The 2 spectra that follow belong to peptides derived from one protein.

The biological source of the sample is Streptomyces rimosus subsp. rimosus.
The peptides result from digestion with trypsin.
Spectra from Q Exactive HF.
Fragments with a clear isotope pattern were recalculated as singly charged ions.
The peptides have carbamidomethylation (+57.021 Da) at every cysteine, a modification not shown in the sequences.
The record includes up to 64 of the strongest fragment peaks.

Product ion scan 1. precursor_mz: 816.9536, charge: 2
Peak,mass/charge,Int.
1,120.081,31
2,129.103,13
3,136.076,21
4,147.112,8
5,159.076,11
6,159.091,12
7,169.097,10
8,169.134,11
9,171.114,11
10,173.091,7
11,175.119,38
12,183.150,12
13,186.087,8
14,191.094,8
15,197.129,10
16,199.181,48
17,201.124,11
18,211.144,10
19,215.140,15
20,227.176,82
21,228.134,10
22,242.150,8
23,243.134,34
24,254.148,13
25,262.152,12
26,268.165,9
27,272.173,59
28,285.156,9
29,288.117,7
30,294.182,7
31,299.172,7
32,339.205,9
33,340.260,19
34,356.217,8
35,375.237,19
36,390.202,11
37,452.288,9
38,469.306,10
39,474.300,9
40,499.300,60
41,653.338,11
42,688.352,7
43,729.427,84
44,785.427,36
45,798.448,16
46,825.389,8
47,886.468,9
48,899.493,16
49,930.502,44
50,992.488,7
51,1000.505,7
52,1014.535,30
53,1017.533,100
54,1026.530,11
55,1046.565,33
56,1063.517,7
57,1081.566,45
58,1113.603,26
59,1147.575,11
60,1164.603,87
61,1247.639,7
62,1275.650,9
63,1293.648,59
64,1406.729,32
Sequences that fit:
  LLLEFSNSPGTVLSR | 99%
Peak annotations: 120.081 F immonium; 159.076 internal-GT; 175.119 y1; 199.181 a2; 201.124 internal-TV; 215.140 internal-LE-CO; 227.176 b2; 243.134 internal-LE; 262.152 y2; 340.260 b3; 356.217 internal-LLE; 375.237 y3; 390.202 internal-LEF; 469.306 b4; 474.300 y4; 729.427 y7; 798.448 y8-H2O; 886.468 b8-H2O; 930.502 y9; 1000.505 y10-NH3; 1017.533 y10; 1147.575 y11-NH3; 1164.603 y11; 1293.648 y12; 1406.729 y13

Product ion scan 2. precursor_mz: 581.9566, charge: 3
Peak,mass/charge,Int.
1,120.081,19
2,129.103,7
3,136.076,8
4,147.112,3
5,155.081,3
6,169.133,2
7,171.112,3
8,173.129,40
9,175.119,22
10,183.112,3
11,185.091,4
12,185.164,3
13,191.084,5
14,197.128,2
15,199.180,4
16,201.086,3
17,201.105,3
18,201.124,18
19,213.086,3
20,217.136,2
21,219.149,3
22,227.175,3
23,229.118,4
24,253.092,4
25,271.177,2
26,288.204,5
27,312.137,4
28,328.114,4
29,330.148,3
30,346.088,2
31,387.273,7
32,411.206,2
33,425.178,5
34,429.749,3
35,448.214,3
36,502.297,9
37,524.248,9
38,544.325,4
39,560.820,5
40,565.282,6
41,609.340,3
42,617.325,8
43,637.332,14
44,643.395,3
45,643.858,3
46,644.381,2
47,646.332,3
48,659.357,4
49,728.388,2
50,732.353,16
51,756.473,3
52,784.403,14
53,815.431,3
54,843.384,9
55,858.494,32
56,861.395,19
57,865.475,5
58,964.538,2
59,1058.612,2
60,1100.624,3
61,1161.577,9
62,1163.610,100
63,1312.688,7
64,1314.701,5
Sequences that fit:
  ADTHVLFVEDDDVIR | 99%
Peak annotations: 120.081 F immonium; 175.119 y1; 271.177 y2-NH3; 288.204 y2; 346.088 internal-DDD; 387.273 y3; 425.178 b4; 502.297 y4; 524.248 b5; 609.340 a6; 617.325 y5; 637.332 b6; 732.353 y6; 784.403 b7; 843.384 y7-H2O; 861.395 y7

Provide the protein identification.
Transcriptional regulatory protein CseB (cseB, A0ABY3Z180).

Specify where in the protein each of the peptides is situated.
ADTHVLFVEDDDVIR (2-16), LLLEFSNSPGTVLSR (175-189).

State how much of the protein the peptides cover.
Residue count: 30 covered of 236 total (13%).